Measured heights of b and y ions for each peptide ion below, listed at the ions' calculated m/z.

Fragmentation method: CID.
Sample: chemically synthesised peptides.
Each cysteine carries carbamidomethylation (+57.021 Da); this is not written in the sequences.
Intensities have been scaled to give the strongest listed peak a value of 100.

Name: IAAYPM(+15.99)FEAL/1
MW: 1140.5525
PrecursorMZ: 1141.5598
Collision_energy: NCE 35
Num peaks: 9
626.285 2 y5
663.317 4 b6
723.338 100 y6
810.385 7 b7
886.401 24 y7
939.428 31 b8
957.439 11 y8
1010.465 52 b9
1028.476 4 y9

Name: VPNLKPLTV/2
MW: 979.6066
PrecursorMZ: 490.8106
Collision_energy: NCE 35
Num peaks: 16
197.128 2 b2
219.134 3 y2
279.186 1 y5++
325.205 2 b6++
392.750 2 y7++
424.255 4 b4
429.271 4 y4
432.271 15 b8++
441.276 100 y8++
552.350 2 b5
557.366 7 y5
670.450 4 y6
762.487 4 b7
784.493 12 y7
863.535 3 b8
881.545 3 y8

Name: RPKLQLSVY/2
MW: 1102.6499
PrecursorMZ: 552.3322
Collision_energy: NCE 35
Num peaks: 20
182.081 8 y1
254.161 49 b2
281.150 14 y2
312.203 4 b5++
368.182 5 y3
368.745 9 b6++
382.256 12 b3
412.261 11 b7++
425.755 1 y7++
461.795 100 b8++
481.266 5 y4
495.340 15 b4
609.324 2 y5
623.399 21 b5
722.408 6 y6
736.483 30 b6
823.515 19 b7
850.503 12 y7
922.583 11 b8
947.556 3 y8

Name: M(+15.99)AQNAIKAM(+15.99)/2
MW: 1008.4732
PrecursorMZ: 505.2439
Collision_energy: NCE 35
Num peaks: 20
166.053 36 y1
219.080 14 b2
237.090 26 y2
332.178 2 y6++
347.138 25 b3
365.185 100 y3
387.202 11 b7++
396.208 10 y7++
422.721 17 b8++
431.726 3 y8++
461.181 14 b4
478.269 60 y4
532.218 34 b5
549.307 22 y5
645.302 54 b6
663.349 40 y6
773.397 17 b7
791.408 17 y7
844.435 73 b8
862.445 4 y8

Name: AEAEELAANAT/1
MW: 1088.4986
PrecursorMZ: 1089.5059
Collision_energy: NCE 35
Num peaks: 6
643.293 5 b6
714.330 17 b7
785.368 26 b8
889.426 1 y9
899.411 22 b9
970.448 100 b10

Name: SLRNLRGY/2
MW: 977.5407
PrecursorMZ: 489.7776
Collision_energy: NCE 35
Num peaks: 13
182.081 18 y1
201.123 14 b2
239.103 23 y2
357.224 23 b3
370.730 100 b6++
389.720 14 y6++
395.204 18 y3
399.241 32 b7++
446.262 9 y7++
471.267 18 b4
508.288 23 y4
584.352 27 b5
622.331 73 y5

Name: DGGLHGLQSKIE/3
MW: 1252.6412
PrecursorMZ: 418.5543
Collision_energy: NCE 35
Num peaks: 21
148.060 4 y1
173.056 13 b2
230.077 6 b3
238.639 2 y4++
261.145 4 y2
302.669 85 y5++
325.666 21 b7++
343.161 4 b4
359.211 2 y6++
387.721 4 y7++
389.696 48 b8++
456.251 15 y8++
476.271 100 y4
480.220 4 b5
497.259 4 b10++
512.793 31 y9++
541.304 88 y10++
553.801 8 b11++
569.814 21 y11++
604.330 35 y5
650.326 12 b7

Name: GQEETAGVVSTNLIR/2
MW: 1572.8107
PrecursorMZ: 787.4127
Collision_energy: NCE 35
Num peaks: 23
288.203 5 y2
315.130 2 b3
401.287 4 y3
444.173 3 b4
515.330 13 y4
545.220 4 b5
616.257 33 b6
673.279 5 b7
694.873 3 y13++
703.410 73 y6
772.347 27 b8
802.478 100 y7
871.416 33 b9
901.547 15 y8
958.448 77 b10
1029.605 24 y10
1059.495 5 b11
1130.653 14 y11
1173.538 2 b12
1259.695 5 y12
1286.622 5 b13
1388.738 3 y13
1399.706 8 b14

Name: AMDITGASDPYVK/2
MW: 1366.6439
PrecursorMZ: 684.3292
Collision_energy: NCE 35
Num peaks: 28
203.085 6 b2
246.181 2 y2
318.112 18 b3
354.682 2 y6++
390.200 18 y7++
409.245 9 y3
418.711 5 y8++
431.196 23 b4
469.235 3 y9++
506.297 40 y4
525.777 3 y10++
532.244 42 b5
583.290 5 y11++
589.265 11 b6
621.324 31 y5
648.811 23 y12++
660.302 45 b7
708.356 51 y6
747.334 22 b8
779.393 29 y7
836.415 97 y8
862.361 22 b9
937.463 100 y9
959.414 5 b10
1050.547 12 y10
1122.477 8 b11
1165.573 22 y11
1221.546 29 b12

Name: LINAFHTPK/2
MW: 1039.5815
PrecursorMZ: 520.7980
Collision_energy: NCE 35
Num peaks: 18
227.175 21 b2
244.166 14 y2
341.218 11 b3
345.213 24 y3
399.219 14 b7++
407.714 81 y7++
412.255 8 b4
447.745 5 b8++
464.256 36 y8++
482.272 19 y4
559.324 5 b5
629.341 24 y5
696.383 19 b6
700.378 21 y6
797.430 27 b7
814.421 100 y7
894.483 3 b8
927.505 3 y8

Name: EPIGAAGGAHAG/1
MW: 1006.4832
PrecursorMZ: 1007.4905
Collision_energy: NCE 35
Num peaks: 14
284.135 2 y3
355.172 2 y4
412.194 5 y5
469.215 14 y6
540.253 14 y7
596.304 2 b7
611.290 7 y8
653.325 4 b8
668.311 51 y9
724.362 26 b9
781.395 22 y10
861.421 54 b10
878.448 62 y11
932.458 100 b11

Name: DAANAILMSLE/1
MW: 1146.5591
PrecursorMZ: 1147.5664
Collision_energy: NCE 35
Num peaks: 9
443.188 3 b5
556.273 13 b6
592.301 10 y5
669.357 26 b7
705.385 5 y6
800.397 82 b8
887.429 69 b9
890.465 3 y8
1000.513 100 b10